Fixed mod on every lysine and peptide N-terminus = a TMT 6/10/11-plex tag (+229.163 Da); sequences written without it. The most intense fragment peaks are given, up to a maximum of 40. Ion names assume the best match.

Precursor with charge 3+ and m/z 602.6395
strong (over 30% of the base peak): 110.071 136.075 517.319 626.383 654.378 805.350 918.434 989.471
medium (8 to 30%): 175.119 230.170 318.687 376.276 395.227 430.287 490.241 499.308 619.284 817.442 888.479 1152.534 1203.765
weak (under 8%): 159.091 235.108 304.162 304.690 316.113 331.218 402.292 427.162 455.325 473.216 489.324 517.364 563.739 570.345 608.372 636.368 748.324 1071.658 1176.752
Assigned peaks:
m/z 110.071: Imm-H
m/z 136.075: Imm-Y
m/z 159.091: Imm-W
m/z 175.119: y1
m/z 230.170: tag ion
m/z 235.108: internal YA
m/z 304.162: y2
m/z 316.113: internal GEE
m/z 318.687: b4-H2O++
m/z 331.218: b1
m/z 402.292: a2
m/z 430.287: b2
m/z 473.216: y3-NH3
m/z 489.324: a3
m/z 490.241: y3
m/z 499.308: b3-H2O
m/z 517.319: b3
m/z 619.284: y4
m/z 626.383: a4
m/z 636.368: b4-H2O
m/z 654.378: b4
m/z 748.324: y5
m/z 805.350: y6
m/z 817.442: b5
m/z 888.479: b6
m/z 918.434: y7
m/z 989.471: y8
m/z 1152.534: y9
Leading candidate: TVSHYAIGEEWER, 99%
Formula: C78[13C]4H121N20[15N]O25 | Calculated monoisotopic mass: 1804.8947 Da | Bond coverage: 12 of 12 | Stretches of unproven order: none

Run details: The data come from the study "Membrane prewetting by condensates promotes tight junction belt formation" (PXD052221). organism=Canis lupus familiaris. The sample: strain: MDCK-II. Enzyme used for proteolysis: trypsin. Acquired on Orbitrap Fusion Lumos.